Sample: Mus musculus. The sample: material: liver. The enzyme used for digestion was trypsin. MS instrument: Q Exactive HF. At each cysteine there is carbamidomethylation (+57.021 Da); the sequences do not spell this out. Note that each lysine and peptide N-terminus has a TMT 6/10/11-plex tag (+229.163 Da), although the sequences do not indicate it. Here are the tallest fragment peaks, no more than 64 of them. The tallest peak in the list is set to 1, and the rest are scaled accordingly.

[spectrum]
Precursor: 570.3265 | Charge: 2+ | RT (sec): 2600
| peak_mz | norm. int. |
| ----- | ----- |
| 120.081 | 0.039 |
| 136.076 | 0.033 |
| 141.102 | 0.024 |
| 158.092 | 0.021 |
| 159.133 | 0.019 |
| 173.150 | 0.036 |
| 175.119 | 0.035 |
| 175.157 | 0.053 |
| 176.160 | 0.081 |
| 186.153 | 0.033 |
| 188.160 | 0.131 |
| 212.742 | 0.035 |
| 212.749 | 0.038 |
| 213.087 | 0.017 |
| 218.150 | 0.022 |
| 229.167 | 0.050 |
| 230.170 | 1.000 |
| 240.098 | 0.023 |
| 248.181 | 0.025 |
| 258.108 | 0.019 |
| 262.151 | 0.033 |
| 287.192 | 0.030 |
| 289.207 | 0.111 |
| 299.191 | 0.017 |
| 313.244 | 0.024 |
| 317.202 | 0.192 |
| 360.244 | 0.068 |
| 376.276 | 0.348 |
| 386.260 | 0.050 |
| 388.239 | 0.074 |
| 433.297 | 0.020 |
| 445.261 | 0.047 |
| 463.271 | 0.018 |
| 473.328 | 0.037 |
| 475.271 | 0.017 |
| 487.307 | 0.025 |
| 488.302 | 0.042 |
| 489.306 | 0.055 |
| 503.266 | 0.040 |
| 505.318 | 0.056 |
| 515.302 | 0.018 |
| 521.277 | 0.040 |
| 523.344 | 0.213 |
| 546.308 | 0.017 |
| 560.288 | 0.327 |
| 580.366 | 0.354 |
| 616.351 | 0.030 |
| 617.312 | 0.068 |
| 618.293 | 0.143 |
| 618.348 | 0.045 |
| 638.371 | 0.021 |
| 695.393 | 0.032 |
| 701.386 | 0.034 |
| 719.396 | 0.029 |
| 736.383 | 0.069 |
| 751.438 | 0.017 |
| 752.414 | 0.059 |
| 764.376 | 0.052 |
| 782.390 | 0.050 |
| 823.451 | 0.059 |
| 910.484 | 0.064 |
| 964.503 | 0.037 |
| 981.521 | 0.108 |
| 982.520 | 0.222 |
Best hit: SAGDGFK
Reliability: 0.99
Chemical formula: C45[13C]8H84N10[15N]2O15
Theoretical neutral mass: 1138.6388 Da
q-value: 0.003
Protein: Sterol carrier protein 2 (Scp2, P32020)
Protein positions: 426-432
Organism: Mus musculus
Peptide ends: one end was not made by the enzyme
Residues whose order the peaks leave open: none
Peak labels: 230.170 cleaved tag, 580.366 y3, 376.276 y1, 560.288 b4, 523.344 y2, 317.202 b1, 289.207 a1, 388.239 b2, 736.383 a6, 360.244 a2, 617.312 b5, 752.414 y5, 823.451 y6, 764.376 b6, 445.261 b3, 120.081 imm. F, 695.393 y4